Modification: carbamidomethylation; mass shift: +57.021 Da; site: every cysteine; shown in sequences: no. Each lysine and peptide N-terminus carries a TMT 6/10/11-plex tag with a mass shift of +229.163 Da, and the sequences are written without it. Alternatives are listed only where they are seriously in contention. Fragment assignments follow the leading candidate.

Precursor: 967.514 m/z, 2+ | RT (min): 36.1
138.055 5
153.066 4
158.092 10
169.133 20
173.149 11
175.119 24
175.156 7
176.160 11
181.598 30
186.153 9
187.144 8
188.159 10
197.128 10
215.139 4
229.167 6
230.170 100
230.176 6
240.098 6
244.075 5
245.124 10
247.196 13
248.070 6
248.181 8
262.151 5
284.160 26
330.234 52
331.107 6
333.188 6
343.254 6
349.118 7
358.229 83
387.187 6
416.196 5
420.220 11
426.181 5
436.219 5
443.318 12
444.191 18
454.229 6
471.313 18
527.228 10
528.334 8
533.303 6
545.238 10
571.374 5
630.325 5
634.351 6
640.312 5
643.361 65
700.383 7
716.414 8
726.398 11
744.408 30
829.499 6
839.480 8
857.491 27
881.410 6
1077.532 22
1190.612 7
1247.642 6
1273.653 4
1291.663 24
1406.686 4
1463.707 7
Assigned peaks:
m/z 175.12: y1
m/z 262.15: y2
m/z 333.19: y3
m/z 420.22: y4
m/z 533.30: y5
m/z 634.35: y6
m/z 881.41: y8
m/z 1077.53: y10
m/z 1190.61: y11
m/z 1291.66: y12
m/z 1406.69: y13
m/z 1463.71: y14
m/z 358.23: b1
m/z 471.31: b2
m/z 528.33: b3
m/z 643.36: b4
m/z 744.41: b5
m/z 857.49: b6
m/z 158.09: y1-NH3
m/z 245.12: y2-NH3
m/z 1273.65: y12-H2O
m/z 726.40: b5-H2O
m/z 839.48: b6-H2O
m/z 330.23: a1
m/z 443.32: a2
m/z 716.41: a5
m/z 829.50: a6
m/z 169.13: internal-PV-CO
m/z 187.14: internal-TL-CO
m/z 197.13: internal-PV
m/z 215.14: internal-TL
m/z 248.07: internal-SC
m/z 284.16: internal-PVS
m/z 331.11: internal-SCT-H2O
m/z 349.12: internal-SCT
m/z 387.19: internal-IGDT
m/z 444.19: internal-PVSC
m/z 545.24: internal-PVSCT
m/z 230.17: whole tag
What it could be:
1) QIGDTLPVSCTISASR	99%
Modifications: only the fixed ones | Calculated monoisotopic mass: 1933.0142 Da | Explained intensity: 78% | From protein: CD166 antigen (Alcam, O35112) | Observed mass: 1933.013 Da | Order not fixed by the main ion series: P7-V8, S9-C10

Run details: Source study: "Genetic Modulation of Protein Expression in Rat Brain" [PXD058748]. The sample is from Rattus norvegicus. Experimental condition: material: whole brain. The enzyme used for digestion was trypsin. Instrument: Orbitrap Fusion, HCD.